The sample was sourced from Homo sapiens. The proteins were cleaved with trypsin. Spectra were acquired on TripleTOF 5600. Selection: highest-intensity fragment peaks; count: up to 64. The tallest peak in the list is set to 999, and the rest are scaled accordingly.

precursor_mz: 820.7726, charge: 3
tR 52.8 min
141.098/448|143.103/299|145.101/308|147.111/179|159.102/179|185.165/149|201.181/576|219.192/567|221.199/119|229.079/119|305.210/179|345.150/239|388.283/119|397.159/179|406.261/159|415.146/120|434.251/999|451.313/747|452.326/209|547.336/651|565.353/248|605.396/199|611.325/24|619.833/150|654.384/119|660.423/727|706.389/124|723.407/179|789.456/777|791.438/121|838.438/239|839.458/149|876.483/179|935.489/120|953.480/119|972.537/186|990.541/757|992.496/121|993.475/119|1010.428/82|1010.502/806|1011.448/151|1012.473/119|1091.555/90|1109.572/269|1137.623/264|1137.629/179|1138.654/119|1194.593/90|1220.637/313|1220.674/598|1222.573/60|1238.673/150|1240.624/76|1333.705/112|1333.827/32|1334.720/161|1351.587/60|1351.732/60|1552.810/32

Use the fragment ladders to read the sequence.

The precursor at m/z 820.7726, charge 3+, has a neutral mass of 2459.296 Da.

The y-ion series, read from the C-terminus, with a start of 19.018 (water plus a proton):
y1 451.313: +432.295 = K(+304.21)
y2 565.353: +114.040 = N
y(n) 838.438: +273.085 = a stretch of undetermined residues
y(n) 953.480: +115.042 = D
y(n) 1010.502: +57.022 = G
y(n) 1109.572: +99.070 = V
From the end of the y ladder to the whole peptide (MH+): 1350.73 = a stretch of undetermined residues

b series from the N-terminal end, starting value H+ (1.007):
b1 434.251: +433.244 = E with the terminal +304.21
b2 547.336: +113.085 = L/I
b3 660.423: +113.087 = L/I
b4 789.456: +129.033 = E
b5 876.483: +87.027 = S
b6 990.541: +114.058 = N
b7 1137.623: +147.082 = F
b8 1238.673: +101.050 = T

Between the cleavages of b 1238.673 and y 1109.572, by the precursor mass: 113.07 = L/I

Result: [iTRAQ8plex]-ELLESNFTLVGD<gap 273.085>NK[iTRAQ8plex], incomplete where a mass is shown. Any L could be I.

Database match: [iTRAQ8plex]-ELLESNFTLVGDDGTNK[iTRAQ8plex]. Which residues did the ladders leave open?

Gap 273.085 -> DGT (273.096)
Whole peptide: calculated 2459.301 Da, measured 2459.296.

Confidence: 99%
Matched peaks: 305.210 intact tag | 406.261 a1 | 434.251 b1 | 451.313 y1 | 547.336 b2 | 565.353 y2 | 660.423 b3 | 706.389 y4-NH3 | 789.456 b4 | 838.438 y5 | 876.483 b5 | 935.489 y6-H2O | 953.480 y6 | 972.537 b6-H2O | 990.541 b6 | 992.496 y7-H2O | 993.475 y7-NH3 | 1010.502 y7 | 1091.555 y8-H2O | 1109.572 y8 | 1137.623 b7 | 1220.637 b8-H2O | 1238.673 b8 | 1333.705 b9-H2O | 1334.720 b9-NH3 | 1351.732 b9